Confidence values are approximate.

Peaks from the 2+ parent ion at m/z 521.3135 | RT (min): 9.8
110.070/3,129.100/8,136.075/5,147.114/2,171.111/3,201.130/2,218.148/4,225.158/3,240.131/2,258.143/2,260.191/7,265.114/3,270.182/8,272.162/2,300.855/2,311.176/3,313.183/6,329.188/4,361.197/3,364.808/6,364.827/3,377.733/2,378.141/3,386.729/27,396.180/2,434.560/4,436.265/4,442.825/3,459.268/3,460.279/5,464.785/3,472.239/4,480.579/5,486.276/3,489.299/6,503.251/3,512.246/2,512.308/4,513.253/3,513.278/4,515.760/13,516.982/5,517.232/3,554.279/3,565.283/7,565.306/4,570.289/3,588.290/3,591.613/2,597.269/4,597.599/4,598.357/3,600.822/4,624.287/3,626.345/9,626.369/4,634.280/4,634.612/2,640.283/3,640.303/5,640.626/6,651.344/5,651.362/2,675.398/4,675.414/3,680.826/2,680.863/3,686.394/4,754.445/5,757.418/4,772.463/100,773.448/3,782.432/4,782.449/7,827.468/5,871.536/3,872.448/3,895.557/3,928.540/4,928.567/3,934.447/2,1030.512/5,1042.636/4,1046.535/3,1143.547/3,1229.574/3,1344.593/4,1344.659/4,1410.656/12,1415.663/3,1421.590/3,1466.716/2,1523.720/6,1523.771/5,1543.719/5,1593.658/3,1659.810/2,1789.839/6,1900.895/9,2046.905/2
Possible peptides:
- LGVPSKAELK [90%]
Chemical formula: C47H84N12O14
Theoretical neutral mass: 1040.6230 Da
Intensity explained: 35%
Cleavages seen: 7 of 9
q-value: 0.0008
Stretches of unproven order: S5-K6, A7-E8
Matched peaks: {"y1": 147.114, "b2": 171.111, "b3": 270.182, "y7-H2O²⁺": 377.733, "y7²⁺": 386.729, "y8²⁺": 436.265, "y4": 460.279, "y9²⁺": 464.785, "precursor-H2O²⁺": 512.308, "y6": 675.398, "y7-H2O": 754.445, "y7": 772.463, "b8": 782.449, "y8": 871.536, "y9": 928.540}

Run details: The proteins underwent trypsin digestion. The instrument in this experiment was Q Exactive HF.